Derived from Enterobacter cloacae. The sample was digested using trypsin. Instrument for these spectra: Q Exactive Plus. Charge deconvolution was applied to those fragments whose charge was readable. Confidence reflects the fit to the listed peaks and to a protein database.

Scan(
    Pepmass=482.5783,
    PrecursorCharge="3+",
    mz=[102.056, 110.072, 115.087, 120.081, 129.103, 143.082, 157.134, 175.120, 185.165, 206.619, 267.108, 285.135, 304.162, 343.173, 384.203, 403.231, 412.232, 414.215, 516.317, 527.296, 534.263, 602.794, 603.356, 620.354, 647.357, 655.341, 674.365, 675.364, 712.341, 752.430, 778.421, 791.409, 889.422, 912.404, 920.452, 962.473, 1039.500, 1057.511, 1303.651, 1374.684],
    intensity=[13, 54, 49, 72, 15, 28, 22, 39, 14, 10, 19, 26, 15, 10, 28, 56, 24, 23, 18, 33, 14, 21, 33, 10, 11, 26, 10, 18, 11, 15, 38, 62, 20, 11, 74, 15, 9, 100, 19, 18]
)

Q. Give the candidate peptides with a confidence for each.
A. AAVFHEGMSIVER (confidence 99%)

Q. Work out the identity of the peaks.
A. E immonium (102.056), H immonium (110.072), a2 (115.087), F immonium (120.081), b2 (143.082), y1 (175.120), int HE (267.108), int FH (285.135), y2 (304.162), int VFH (384.203), y3 (403.231), y4 (516.317), y10(2+) (602.794), b7 (712.341), y7 (791.409), b9-H2O (912.404), y8 (920.452), y9-H2O (1039.500), y9 (1057.511), y11 (1303.651), y12 (1374.684)

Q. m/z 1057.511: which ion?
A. The identity of the m/z 1057.511 peak is y9: the last 9 residues (HEGMSIVER), charge 1+.